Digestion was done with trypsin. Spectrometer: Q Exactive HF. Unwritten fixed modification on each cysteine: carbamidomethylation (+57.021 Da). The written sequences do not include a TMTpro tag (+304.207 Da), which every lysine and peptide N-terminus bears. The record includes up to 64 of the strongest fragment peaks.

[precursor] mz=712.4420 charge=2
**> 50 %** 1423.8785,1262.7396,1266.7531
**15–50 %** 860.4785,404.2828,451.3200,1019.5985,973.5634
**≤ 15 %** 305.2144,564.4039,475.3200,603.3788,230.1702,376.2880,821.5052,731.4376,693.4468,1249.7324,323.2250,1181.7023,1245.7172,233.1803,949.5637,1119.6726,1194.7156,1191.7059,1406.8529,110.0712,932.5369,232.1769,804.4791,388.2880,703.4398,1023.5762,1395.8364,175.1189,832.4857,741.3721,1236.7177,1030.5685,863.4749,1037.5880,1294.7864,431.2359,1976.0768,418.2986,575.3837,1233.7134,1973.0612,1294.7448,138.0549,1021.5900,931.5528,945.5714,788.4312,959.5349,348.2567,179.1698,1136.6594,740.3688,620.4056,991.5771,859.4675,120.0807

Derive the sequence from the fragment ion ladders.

The precursor appears at m/z 712.4420 with charge 2+; its neutral mass is 1422.869 Da.

Here is the y series, read from the C-terminus and starting from water plus a proton (19.018):
y1 451.3200: +432.3022 = K(+304.21)
y2 564.4039: +113.0839 = L/I
y3 693.4468: +129.0429 = E
y4 821.5052: +128.0584 = Q
y5 949.5637: +128.0585 = Q
Whole peptide (MH+) minus the last y ion: 474.31 = a mass that would fit A + V, or G + L/I, after taking off the terminal +304.21

b series, N-terminal residue first, counted from a proton (1.007):
b1 404.2828: +403.2755 = V with the terminal +304.21
b2 475.3200: +71.0372 = A
b3 603.3788: +128.0588 = Q
b4 731.4376: +128.0588 = Q
b5 860.4785: +129.0409 = E
b6 973.5634: +113.0849 = L/I
Last b ion to MH+ minus water: 432.30 = K(+304.21)

The match is VAQQEIK (calculated mass 1422.869 Da). The steps do not tell L from I, so the letters chosen there are not shown by the ladders.

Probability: 99%
Annotated peaks:
prec 1423.88
b5 860.48
b1 404.28
y1 451.32
b6 973.56
whole tag 305.21
y2 564.40
b2 475.32
b3 603.38
a1 376.29
y4 821.51
b4 731.44
y3 693.45
y5 949.56
y5-17 932.54
y4-17 804.48
prec-18^2 703.44
a5 832.49
a3 575.38
y5-18 931.55
a6 945.57